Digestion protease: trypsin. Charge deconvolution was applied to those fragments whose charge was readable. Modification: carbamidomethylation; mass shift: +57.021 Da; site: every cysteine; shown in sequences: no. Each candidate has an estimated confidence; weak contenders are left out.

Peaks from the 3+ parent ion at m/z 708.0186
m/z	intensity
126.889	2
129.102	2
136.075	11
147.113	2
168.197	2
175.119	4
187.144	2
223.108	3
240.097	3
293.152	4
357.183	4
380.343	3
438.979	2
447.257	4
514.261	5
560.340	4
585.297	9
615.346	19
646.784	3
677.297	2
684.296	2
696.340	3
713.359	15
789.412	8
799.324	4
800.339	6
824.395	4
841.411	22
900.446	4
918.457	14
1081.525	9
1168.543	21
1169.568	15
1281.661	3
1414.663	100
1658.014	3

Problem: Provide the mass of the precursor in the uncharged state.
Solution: Result 2121.034 Da; calc: (m/z − 1.00728) × 3.

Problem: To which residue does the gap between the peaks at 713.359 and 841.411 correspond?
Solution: The distance between the peaks is 128.052, which fits the residue mass of glutamine (Q), 128.059.

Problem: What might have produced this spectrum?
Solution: KQQEAQQISYENDLSNVK
Match probability: 99%

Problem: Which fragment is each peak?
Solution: 147.11 -> y1+ | 447.26 -> y4+ | 560.34 -> y5+ | 789.41 -> y7+ | 918.46 -> y8+ | 1081.53 -> y9+ | 1168.54 -> y10+ | 514.26 -> b4+ | 585.30 -> b5+ | 293.15 -> b5++ | 713.36 -> b6+ | 357.18 -> b6++ | 841.41 -> b7+ | 129.10 -> y1-H2O+ | 900.45 -> y8-H2O+ | 696.34 -> b6-NH3+ | 824.40 -> b7-NH3+ | 136.08 -> immonium Y